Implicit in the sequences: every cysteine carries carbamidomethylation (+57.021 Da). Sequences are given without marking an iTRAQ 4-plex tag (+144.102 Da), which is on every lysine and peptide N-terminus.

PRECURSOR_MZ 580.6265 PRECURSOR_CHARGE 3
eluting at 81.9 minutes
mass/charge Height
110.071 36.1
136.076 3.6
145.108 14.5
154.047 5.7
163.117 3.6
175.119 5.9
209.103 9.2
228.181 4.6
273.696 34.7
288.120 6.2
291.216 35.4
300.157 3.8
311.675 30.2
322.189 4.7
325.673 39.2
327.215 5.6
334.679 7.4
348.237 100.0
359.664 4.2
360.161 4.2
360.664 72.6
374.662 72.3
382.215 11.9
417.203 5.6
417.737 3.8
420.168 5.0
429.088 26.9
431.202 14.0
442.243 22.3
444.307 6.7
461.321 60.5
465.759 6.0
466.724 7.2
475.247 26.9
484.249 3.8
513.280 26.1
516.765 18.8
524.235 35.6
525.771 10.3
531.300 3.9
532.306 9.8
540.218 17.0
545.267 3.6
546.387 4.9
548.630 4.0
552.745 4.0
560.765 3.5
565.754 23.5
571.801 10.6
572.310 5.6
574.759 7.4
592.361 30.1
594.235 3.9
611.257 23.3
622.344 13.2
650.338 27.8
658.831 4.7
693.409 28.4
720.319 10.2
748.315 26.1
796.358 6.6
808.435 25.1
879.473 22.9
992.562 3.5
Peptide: IS[+79.9663]DAHLADTMIGK - almost certain
Molecular formula: C66[13C]6H123N18[15N]2O25PS; Calculated monoisotopic mass: 1738.8569 Da; Mass error: +0.5 ppm; Explained intensity: 71%; From protein: Spindlin-1 (SPIN1, Q9Y657); Residues: 123-135; Observed mass: 1738.858 Da; Order taken from the database: I1-D3
Fragment matches:
m/z 110.071: imm. H
m/z 145.108: cleaved tag
m/z 209.103: int(AH)
m/z 288.120: int(ADT)
m/z 291.216: y1
m/z 300.157: int(LAD)
m/z 322.189: int(AHL)
m/z 325.673: b5-H3PO4 2+
m/z 327.215: b2-H3PO4
m/z 348.237: y2
m/z 374.662: b5 2+
m/z 382.215: b6-H3PO4 2+
m/z 417.737: b7-H3PO4 2+
m/z 431.202: b6 2+
m/z 442.243: b3-H3PO4
m/z 461.321: y3
m/z 466.724: b7 2+
m/z 475.247: b8-H3PO4 2+
m/z 513.280: b4-H3PO4
m/z 524.235: b8 2+
m/z 525.771: b9-H3PO4 2+
m/z 540.218: b3
m/z 565.754: b9-H2O 2+
m/z 574.759: b9 2+
m/z 592.361: y4
m/z 611.257: b4
m/z 650.338: b5-H3PO4
m/z 693.409: y5
m/z 720.319: a5
m/z 748.315: b5
m/z 808.435: y6
m/z 879.473: y7
m/z 992.562: y8

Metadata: This sample is of Homo sapiens origin. The sample: strain: HCT116; material: cells; extract: IMAC phosphopeptide enrichment; itraq mix: metastatic clone (116, 117) and non-metastatic parent clone (114, 115). Enzyme: trypsin. Instrument | LTQ Orbitrap Velos.